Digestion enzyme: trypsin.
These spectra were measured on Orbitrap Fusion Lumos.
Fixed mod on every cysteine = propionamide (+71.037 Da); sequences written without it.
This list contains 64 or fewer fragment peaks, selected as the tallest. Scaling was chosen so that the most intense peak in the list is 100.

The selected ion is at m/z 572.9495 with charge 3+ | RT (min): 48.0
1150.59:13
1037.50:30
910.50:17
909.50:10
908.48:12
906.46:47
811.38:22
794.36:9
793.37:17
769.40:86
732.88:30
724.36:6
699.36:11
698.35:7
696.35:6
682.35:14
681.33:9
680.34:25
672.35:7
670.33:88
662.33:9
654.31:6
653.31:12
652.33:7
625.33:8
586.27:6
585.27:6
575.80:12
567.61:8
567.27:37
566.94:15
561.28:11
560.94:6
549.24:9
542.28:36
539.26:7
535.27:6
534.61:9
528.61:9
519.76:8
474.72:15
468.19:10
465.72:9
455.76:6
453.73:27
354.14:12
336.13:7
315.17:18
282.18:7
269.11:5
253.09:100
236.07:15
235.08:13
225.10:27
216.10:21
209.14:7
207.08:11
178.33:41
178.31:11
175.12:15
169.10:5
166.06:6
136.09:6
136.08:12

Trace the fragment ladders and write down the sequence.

The precursor ion (m/z 572.9495, charge 3+) has a neutral mass of 1715.827 Da.

y-ion series, C-terminus onward, starting at 19.018 (water plus a proton):
y1 175.12: +156.10 = R
y(n) 542.28: +367.16 = an unassigned stretch
y(n) 670.33: +128.05 = Q
y(n) 769.40: +99.07 = V
y(n) 906.46: +137.06 = H
y(n) 1037.50: +131.04 = M
y(n) 1150.59: +113.09 = L/I
What is left from the last y ion to MH+: 566.24 = an unassigned stretch

In the b series, reading runs from the N-terminus and begins at a proton (1.007):
b2 253.09: +252.08 = a gap consistent with D + H
b3 354.14: +101.05 = T
b4 468.19: +114.05 = N
b6 680.34: +212.15 = a gap consistent with L/I + V
b7 811.38: +131.04 = M

Between the cleavages of b 468.19 and y 1150.59, by the precursor mass: 99.06 = V

These steps get as far as (252.08 Da)TNVLMHVQ(367.16 Da)R, leaving the gaps open. Mass does not tell L from I, so L stands for either.

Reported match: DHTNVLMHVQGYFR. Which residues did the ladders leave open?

DH accounts for the 252.08 gap (calc. 252.086).
GYF accounts for the 367.16 gap (calc. 367.153).
The whole peptide comes to 1715.820 Da, against 1715.827 measured.

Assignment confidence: 99%
Labelled peaks:
m/z 136.08: Y immonium
m/z 175.12: y1+
m/z 216.10: internal TN
m/z 225.10: a2+
m/z 253.09: b2+
m/z 269.11: internal MH
m/z 315.17: internal TNV
m/z 336.13: b3-H2O+
m/z 354.14: b3+
m/z 453.73: y7++
m/z 465.72: b8-H2O++
m/z 468.19: b4+
m/z 474.72: b8++
m/z 534.61: y13+++
m/z 542.28: y4+
m/z 549.24: b5-H2O+
m/z 566.94: parent-H2O+++
m/z 575.80: y9++
m/z 625.33: y10++
m/z 653.31: y5-NH3+
m/z 662.33: b6-H2O+
m/z 670.33: y5+
m/z 680.34: b6+
m/z 682.35: y11++
m/z 724.36: y12-NH3++
m/z 732.88: y12++
m/z 769.40: y6+
m/z 793.37: b7-H2O+
m/z 811.38: b7+
m/z 906.46: y7+
m/z 1037.50: y8+
m/z 1150.59: y9+